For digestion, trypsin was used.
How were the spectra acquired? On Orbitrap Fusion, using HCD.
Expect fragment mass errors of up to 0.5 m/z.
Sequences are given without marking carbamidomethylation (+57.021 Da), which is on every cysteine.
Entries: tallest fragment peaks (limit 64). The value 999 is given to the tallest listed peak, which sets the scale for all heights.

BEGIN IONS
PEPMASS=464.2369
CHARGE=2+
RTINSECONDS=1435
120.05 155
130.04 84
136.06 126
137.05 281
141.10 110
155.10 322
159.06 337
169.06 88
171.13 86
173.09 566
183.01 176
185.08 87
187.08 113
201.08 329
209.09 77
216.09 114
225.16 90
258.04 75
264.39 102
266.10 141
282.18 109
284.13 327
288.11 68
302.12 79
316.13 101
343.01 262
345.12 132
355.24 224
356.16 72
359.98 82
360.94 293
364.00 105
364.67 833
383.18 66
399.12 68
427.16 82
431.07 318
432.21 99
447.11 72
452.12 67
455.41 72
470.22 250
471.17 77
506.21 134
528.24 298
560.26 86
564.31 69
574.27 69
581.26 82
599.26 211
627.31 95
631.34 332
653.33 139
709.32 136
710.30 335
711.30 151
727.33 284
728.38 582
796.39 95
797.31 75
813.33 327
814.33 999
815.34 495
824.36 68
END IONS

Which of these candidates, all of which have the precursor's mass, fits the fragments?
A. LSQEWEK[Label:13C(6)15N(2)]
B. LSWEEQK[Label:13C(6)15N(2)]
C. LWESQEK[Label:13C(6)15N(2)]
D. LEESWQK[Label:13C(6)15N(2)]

LSQEWEK[Label:13C(6)15N(2)], listed as A. b and y ions with a match: 8 for A, 5 for B, 3 for C and 3 for D.

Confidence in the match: 99%
Peak assignments: 155.10 is y1, 284.13 is y2, 470.22 is y3, 599.26 is y4, 727.33 is y5, 364.67 is y5(2+), 814.33 is y6, 201.08 is b2, 137.05 is y1-H2O, 266.10 is y2-H2O, 452.12 is y3-H2O, 581.26 is y4-H2O, 709.32 is y5-H2O, 796.39 is y6-H2O, 183.01 is b2-H2O, 627.31 is b5-NH3, 173.09 is a2, 455.41 is precursor-H2O(2+), 159.06 is immonium W, 471.17 is y3 M+1, 815.34 is y6 M+1